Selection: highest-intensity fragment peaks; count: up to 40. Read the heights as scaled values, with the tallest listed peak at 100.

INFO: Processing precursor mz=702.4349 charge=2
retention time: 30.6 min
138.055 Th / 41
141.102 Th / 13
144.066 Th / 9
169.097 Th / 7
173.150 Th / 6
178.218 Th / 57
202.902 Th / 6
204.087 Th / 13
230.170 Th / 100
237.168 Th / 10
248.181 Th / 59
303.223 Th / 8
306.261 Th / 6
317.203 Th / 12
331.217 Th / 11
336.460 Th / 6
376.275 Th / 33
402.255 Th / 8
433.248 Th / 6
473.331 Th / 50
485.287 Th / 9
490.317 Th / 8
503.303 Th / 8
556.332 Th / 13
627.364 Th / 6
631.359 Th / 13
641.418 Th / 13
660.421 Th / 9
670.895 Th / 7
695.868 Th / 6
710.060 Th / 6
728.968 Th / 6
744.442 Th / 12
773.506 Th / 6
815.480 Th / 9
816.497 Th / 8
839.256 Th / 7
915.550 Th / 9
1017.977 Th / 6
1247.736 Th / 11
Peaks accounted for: tag ion 230.17; a1 303.22; b1 331.22; y1 376.28; b2 402.26; b3-H2O 485.29; y2 490.32; b3 503.30; b4 631.36; y4 660.42; b5 744.44; y5 773.51; b6 815.48
Match: (+229.16)-TATQLAVNK(+229.16)
Assignment confidence: confident, 99%
Formula: C56[13C]8H112N14[15N]2O18; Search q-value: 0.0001; Source protein: T-complex protein 1 subunit eta (Cct7, P80313); Location: 127-135; Precursor neutral mass: 1402.855 Da

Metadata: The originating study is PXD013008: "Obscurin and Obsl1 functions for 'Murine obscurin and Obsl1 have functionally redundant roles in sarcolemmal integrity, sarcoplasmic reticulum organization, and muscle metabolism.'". The sample derives from Mus musculus. Digestion was done with trypsin. Spectra from LTQ Orbitrap Elite, fragmentation method HCD.